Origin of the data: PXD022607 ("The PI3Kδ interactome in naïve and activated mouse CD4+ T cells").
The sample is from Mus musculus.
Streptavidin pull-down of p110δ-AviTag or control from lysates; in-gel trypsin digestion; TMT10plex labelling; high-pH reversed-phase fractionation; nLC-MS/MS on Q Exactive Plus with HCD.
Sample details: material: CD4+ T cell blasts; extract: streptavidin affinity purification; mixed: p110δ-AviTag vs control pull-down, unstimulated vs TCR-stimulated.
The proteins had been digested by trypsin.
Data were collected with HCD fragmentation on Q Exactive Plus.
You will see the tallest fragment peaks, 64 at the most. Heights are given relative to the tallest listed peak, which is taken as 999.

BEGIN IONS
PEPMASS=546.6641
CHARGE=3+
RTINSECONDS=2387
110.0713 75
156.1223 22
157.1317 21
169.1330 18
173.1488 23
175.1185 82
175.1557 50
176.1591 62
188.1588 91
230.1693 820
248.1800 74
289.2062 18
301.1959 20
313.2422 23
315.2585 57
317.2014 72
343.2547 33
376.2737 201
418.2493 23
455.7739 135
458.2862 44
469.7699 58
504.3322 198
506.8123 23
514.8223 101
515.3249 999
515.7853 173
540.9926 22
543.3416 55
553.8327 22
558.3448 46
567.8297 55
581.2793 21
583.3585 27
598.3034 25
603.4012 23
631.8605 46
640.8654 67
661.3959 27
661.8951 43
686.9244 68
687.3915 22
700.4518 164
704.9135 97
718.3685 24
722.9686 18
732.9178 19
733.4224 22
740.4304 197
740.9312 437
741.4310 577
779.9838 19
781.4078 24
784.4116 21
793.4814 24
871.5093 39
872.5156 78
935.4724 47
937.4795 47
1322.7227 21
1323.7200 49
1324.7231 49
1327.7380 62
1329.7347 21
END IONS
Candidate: [TMT6plex]-STM[Dioxidation]K[TMT6plex]PVQK[TMT6plex] [90%]
Elemental formula: C63[13C]12H131N14[15N]3O20S | Error: -5.2 ppm | Intensity explained: 29% | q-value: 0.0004
Assignments:
ion	m/z
cleaved tag	230.1693
a1	289.2062
b1	317.2014
y1	376.2737
b2	418.2493
b4^2	469.7699
y2	504.3322
precursor-NH3^3	540.9926
b6^2	567.8297
b3	581.2793
y3	603.4012
b7^2	631.8605
y7^2	661.3959
y7^2 isotope	661.8951
y4	700.4518